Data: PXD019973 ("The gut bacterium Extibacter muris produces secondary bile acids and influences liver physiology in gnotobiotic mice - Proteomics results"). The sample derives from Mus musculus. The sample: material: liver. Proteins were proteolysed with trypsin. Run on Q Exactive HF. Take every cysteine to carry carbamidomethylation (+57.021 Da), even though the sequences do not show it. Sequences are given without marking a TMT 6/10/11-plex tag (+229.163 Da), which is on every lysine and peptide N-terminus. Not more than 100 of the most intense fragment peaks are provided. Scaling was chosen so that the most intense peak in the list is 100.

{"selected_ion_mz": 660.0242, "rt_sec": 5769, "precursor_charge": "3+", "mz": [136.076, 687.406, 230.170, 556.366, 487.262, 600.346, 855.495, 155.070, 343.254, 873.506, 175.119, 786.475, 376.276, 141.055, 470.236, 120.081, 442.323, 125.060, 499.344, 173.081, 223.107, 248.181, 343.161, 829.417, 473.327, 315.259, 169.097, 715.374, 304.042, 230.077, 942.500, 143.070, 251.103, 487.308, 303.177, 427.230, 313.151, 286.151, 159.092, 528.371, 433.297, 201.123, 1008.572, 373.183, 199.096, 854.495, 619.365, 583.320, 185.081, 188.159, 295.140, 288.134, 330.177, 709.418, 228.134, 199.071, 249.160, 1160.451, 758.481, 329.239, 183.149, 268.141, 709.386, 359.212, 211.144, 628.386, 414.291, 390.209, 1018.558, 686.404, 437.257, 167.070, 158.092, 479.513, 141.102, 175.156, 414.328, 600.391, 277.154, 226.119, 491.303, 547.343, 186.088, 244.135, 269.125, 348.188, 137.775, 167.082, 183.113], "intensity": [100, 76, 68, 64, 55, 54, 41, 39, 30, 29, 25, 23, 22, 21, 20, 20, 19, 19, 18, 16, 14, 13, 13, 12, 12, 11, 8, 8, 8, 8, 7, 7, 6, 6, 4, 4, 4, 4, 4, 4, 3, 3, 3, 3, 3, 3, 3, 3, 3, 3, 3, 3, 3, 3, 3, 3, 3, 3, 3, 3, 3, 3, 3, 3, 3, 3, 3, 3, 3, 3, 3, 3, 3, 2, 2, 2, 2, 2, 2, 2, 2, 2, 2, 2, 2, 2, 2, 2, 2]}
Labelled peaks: imm Y = 136.08; b5 = 687.41; tag ion = 230.17; b4 = 556.37; y4 = 487.26; y5 = 600.35; b7-H2O = 855.50; b1 = 343.25; b7 = 873.51; y1 = 175.12; b6 = 786.48; y4-NH3 = 470.24; b2 = 442.32; b3 = 499.34; SY-CO internal = 223.11; LND internal = 343.16; y7 = 829.42; a1 = 315.26; y6 = 715.37; ND internal = 230.08; y8 = 942.50; SY internal = 251.10; y2 = 303.18; PSQ internal = 313.15; y2-NH3 = 286.15; a4 = 528.37; y3-NH3 = 373.18; y5-NH3 = 583.32; PSQ-H2O internal = 295.14; LN internal = 228.13; YL-CO internal = 249.16; a6 = 758.48; LP-CO internal = 183.15; LP internal = 211.14; y3 = 390.21; b8-H2O = 1018.56; y1-NH3 = 158.09; a2 = 414.33; YL internal = 277.15; y4^2+ = 244.14
Best candidate: LVGGMVSYLNDLPSQR, 99%
Precursor mass error: -2.5 ppm | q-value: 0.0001 | Precursor neutral mass: 1977.051 Da | Stretches of unproven order: none